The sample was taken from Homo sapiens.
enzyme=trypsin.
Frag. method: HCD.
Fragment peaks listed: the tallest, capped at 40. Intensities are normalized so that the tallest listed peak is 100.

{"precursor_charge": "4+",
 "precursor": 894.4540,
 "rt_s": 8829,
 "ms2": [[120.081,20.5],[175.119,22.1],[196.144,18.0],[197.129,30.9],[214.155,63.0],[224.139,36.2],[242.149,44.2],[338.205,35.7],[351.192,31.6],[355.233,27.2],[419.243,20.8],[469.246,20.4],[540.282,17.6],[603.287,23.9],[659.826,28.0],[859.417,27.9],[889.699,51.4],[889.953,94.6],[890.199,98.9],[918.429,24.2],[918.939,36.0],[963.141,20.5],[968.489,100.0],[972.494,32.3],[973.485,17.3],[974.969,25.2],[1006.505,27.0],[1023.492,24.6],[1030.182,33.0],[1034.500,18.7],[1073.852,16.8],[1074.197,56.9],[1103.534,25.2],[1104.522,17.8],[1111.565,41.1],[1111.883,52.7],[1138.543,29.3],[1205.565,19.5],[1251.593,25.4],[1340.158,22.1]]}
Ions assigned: 175.119 [y1]; 214.155 [a2]; 224.139 [b2-H2O]; 242.149 [b2]; 338.205 [b3-NH3]; 355.233 [b3]; 419.243 [y3]; 469.246 [b4-NH3]; 540.282 [b5-NH3]; 859.417 [y7]; 889.699 [prec-H2O⁴⁺]; 889.953 [prec-NH3⁴⁺]; 890.199 [prec-NH3⁴⁺+i]; 968.489 [y24³⁺]; 972.494 [y8]; 1006.505 [y25³⁺]; 1030.182 [y26³⁺]; 1073.852 [y27³⁺]; 1103.534 [y9]; 1111.565 [y28³⁺]; 1138.543 [b10-NH3]
Candidate sequences:
1) QLIMANPQMQQLIQRNPEISHMLNNPDIMR picked at isotope +1 (confidence 85%)
Modifications: none; Molecular formula: C151H253N47O45S4; Monoisotopic mass: 3572.7837 Da; Share of listed intensity explained: 63%; Protein match: Ubiquilin-1 (UBQLN1, Q9UMX0); Species: Homo sapiens; Stretches of unproven order: Q1-L2, P7-H21, N24-D27, I28-M29